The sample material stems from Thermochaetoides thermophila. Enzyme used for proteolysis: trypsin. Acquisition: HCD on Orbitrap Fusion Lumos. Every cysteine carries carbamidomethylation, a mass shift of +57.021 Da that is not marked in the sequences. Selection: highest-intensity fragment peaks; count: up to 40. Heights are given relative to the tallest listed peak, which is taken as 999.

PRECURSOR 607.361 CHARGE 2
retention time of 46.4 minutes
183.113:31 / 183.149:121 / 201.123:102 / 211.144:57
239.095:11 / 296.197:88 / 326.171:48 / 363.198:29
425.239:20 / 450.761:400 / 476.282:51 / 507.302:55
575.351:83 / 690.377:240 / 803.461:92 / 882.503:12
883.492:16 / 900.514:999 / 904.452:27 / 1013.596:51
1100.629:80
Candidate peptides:
* ISIPIDVLTSR: 0.99
Formula: C54H96N14O17
Monoisotopic mass: 1212.7078 Da
Explained intensity: 99%
Cleavages seen: 8 of 10
Source protein: Putative ER to golgi transport protein (CTHT_0073050, G0SHR0)
Species: Chaetomium thermophilum
Order taken from the database: T9-R11
Ions assigned: 900.514 (y8), 450.761 (y8++), 690.377 (y6), 183.149 (internal IP-CO), 201.123 (b2), 803.461 (y7), 296.197 (b3-H2O), 575.351 (y5), 1100.629 (y10), 211.144 (internal IP), 507.302 (y9++), 476.282 (y4), 1013.596 (y9), 326.171 (internal PID), 183.113 (b2-H2O), 363.198 (y3), 425.239 (internal PIDV), 883.492 (y8-NH3), 882.503 (y8-H2O)